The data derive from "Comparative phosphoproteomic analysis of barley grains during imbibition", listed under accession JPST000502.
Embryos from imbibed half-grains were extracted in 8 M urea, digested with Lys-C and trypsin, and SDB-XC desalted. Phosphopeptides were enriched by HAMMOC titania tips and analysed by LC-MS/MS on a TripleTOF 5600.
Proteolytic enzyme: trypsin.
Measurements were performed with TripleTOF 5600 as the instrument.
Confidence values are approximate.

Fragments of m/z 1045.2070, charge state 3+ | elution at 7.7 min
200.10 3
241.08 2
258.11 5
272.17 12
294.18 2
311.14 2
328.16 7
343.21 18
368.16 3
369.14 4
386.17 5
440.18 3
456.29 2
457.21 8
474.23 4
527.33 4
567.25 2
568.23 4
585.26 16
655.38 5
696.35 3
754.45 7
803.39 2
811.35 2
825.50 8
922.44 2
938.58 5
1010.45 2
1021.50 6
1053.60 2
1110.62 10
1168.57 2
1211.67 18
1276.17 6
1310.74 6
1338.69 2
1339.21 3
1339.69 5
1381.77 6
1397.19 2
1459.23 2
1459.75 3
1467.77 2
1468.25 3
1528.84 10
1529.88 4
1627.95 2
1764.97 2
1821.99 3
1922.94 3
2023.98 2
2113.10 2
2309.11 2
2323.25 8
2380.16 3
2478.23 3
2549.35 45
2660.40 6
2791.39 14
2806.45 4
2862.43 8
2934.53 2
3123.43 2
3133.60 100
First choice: AQQEQPEPIQYGHVFAVTGDLAVQAIAPR (confident, 99%)
Modifications: none | Chemical formula: C140H217N39O43 | Calculated mass: 3132.5992 Da | Intensity explained: 89% | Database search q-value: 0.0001
What each peak is:
272.17,y2
343.21,y3
456.29,y4
527.33,y5
655.38,y6
754.45,y7
825.50,y8
938.58,y9
1053.60,y10
1110.62,y11
1211.67,y12
1310.74,y13
1381.77,y14
1528.84,y15
1764.97,y17
1821.99,y18
2113.10,y20
2323.25,y22
2549.35,y24
1339.21,y25++
2806.45,y26
2934.53,y27
1467.77,y27++
200.10,b2
328.16,b3
457.21,b4
585.26,b5
811.35,b7
1021.50,b9
803.39,b14++
1922.94,b17
2023.98,b18
2309.11,b21
2380.16,b22
2791.39,b26
2862.43,b27
2660.40,y25-NH3
1459.23,y27-NH3++
311.14,b3-NH3
440.18,b4-NH3
567.25,b5-H2O
568.23,b5-NH3
3133.60,prec
258.11,int(QE)
368.16,int(QQE-H2O)
386.17,int(QQE)
696.35,int(PIQYGH)